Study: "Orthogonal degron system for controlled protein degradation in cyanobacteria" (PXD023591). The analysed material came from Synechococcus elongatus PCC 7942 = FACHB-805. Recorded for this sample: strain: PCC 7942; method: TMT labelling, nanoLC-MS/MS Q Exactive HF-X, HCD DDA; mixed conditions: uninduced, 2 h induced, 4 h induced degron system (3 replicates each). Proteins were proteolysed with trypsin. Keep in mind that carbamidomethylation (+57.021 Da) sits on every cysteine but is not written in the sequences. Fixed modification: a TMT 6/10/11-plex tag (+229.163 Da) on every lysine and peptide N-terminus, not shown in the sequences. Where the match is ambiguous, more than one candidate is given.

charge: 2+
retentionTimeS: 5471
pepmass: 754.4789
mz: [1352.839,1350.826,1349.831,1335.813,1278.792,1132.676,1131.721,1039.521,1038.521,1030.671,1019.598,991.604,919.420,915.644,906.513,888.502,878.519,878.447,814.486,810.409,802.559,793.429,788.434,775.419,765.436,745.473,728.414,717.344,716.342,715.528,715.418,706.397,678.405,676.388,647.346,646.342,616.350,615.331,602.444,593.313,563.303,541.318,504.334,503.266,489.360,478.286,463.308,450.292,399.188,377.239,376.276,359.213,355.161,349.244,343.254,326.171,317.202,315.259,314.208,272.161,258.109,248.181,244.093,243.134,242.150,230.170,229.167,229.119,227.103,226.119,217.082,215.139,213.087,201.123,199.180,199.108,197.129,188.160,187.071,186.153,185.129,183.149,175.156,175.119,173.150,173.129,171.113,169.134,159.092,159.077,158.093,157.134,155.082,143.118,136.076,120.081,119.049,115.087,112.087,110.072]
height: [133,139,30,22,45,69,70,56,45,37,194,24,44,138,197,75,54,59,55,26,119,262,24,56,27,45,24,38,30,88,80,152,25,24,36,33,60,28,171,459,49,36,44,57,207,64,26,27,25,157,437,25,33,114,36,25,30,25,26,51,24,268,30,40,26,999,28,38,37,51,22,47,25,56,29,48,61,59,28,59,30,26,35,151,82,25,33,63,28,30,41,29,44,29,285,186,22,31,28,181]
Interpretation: FTDLSLLLK [0.99]
Theoretical neutral mass: 1506.9427 Da
Precursor error: +0.4 ppm
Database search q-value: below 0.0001
Protein match: Iron-regulated ABC transporter permease protein SufD (Synpcc7942_1737, Q31MF2)
Organism: Synechococcus elongatus
Order not shown by the fragments: none
Fragment ions:
mz,ion
120.081,imm F
173.129,internal LS-28
201.123,internal LS
217.082,internal TD
229.119,internal DL
230.170,tag ion
314.208,internal LSL
349.244,a1
376.276,y1
377.239,b1
450.292,a2
478.286,b2
489.360,y2
593.313,b3
602.444,y3
678.405,a4
706.397,b4
715.528,y4
745.473,p-18^2
765.436,a5
775.419,b5-18
793.429,b5
802.559,y5
878.519,a6
888.502,b6-18
906.513,b6
915.644,y6
991.604,a7
1019.598,b7
1030.671,y7
1131.721,y8
1132.676,b8